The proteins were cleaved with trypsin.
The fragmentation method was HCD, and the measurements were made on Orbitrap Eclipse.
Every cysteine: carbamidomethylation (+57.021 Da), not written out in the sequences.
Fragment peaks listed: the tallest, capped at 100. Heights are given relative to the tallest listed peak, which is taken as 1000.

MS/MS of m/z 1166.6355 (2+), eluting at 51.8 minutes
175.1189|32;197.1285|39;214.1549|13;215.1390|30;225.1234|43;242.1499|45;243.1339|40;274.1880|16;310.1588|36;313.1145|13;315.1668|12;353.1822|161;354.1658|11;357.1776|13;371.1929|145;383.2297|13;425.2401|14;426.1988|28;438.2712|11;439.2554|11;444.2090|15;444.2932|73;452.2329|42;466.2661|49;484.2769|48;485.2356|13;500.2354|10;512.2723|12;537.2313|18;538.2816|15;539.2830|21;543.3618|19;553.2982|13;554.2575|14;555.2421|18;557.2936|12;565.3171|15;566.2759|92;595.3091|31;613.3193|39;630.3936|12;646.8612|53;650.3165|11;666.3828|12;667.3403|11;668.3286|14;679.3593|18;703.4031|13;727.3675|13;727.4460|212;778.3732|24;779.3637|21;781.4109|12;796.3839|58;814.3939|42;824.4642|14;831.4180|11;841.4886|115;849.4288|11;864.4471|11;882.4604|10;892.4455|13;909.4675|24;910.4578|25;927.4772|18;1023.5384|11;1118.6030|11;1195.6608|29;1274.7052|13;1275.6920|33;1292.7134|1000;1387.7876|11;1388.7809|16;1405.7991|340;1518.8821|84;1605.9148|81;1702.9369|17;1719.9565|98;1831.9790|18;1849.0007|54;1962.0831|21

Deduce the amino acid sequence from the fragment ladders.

The precursor appears at m/z 1166.6355 with charge 2+; its neutral mass is 2331.256 Da.

y-ion series, C-terminus onward, starting at 19.018 (water plus a proton):
y1 175.1189: +156.1011 = R
y2 274.1880: +99.0691 = V
y4 444.2932: +170.1052 = a gap consistent with A + V, or G + L/I
y5 543.3618: +99.0686 = V
y6 630.3936: +87.0318 = S
y7 727.4460: +97.0524 = P
y8 841.4886: +114.0426 = N
y9 1195.6608: +354.1722 = K(+226.08)
y10 1292.7134: +97.0526 = P
y11 1405.7991: +113.0857 = L/I
y12 1518.8821: +113.0830 = L/I
y13 1605.9148: +87.0327 = S
y14 1719.9565: +114.0417 = N
y15 1849.0007: +129.0442 = E
y16 1962.0831: +113.0824 = L/I
Final y -> MH+: 370.18 = a gap that this step does not resolve

b-ion ladder, read starting at the N-terminus, from a single proton (1.007):
b2 243.1339: +242.1266 = a gap consistent with E + L/I, or K + N
b3 371.1929: +128.0590 = Q
b4 484.2769: +113.0840 = L/I
b5 613.3193: +129.0424 = E
b6 727.3675: +114.0482 = N
b7 814.3939: +87.0264 = S
b8 927.4772: +113.0833 = L/I

From these steps alone: [242.1266 Da]QLENSLLPK(bio)NPSV[170.1052 Da]VR. Each L may be isoleucine.

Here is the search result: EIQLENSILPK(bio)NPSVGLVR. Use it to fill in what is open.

242.1266: EI, 242.127 by calculation
170.1052: GL, 170.106 by calculation
The peptide's calculated mass is 2331.262 Da.

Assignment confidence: 90%
Annotation:
- y(1)+, 175.1189
- internal-IQ-CO, 214.1549
- a(2)+, 215.1390
- b(2)-H2O+, 225.1234
- internal-IQ, 242.1499
- b(2)+, 243.1339
- y(2)+, 274.1880
- internal-NSI, 315.1668
- b(3)-H2O+, 353.1822
- b(3)-NH3+, 354.1658
- internal-LEN, 357.1776
- b(3)+, 371.1929
- internal-LENS, 444.2090
- y(4)+, 444.2932
- internal-PK(bio), 452.2329
- b(4)-H2O+, 466.2661
- b(4)+, 484.2769
- internal-QLEN, 485.2356
- y(5)+, 543.3618
- internal-LPK(bio), 565.3171
- internal-PK(bio)N, 566.2759
- b(5)-H2O+, 595.3091
- b(5)+, 613.3193
- y(6)+, 630.3936
- y(10)++, 646.8612
- internal-LPK(bio)N, 679.3593
- y(11)++, 703.4031
- b(6)+, 727.3675
- y(7)+, 727.4460
- b(7)-H2O+, 796.3839
- b(7)+, 814.3939
- y(8)-NH3+, 824.4642
- y(8)+, 841.4886
- internal-PK(bio)NPSV, 849.4288
- b(8)-H2O+, 909.4675
- b(8)-NH3+, 910.4578
- b(8)+, 927.4772
- b(9)-NH3+, 1023.5384
- y(9)+, 1195.6608
- y(10)-H2O+, 1274.7052
- y(10)-NH3+, 1275.6920
- y(10)+, 1292.7134
- y(11)-H2O+, 1387.7876
- y(11)-NH3+, 1388.7809
- y(11)+, 1405.7991
- y(12)+, 1518.8821
- y(13)+, 1605.9148
- y(14)-NH3+, 1702.9369
- y(14)+, 1719.9565
- y(15)-NH3+, 1831.9790
- y(15)+, 1849.0007
- y(16)+, 1962.0831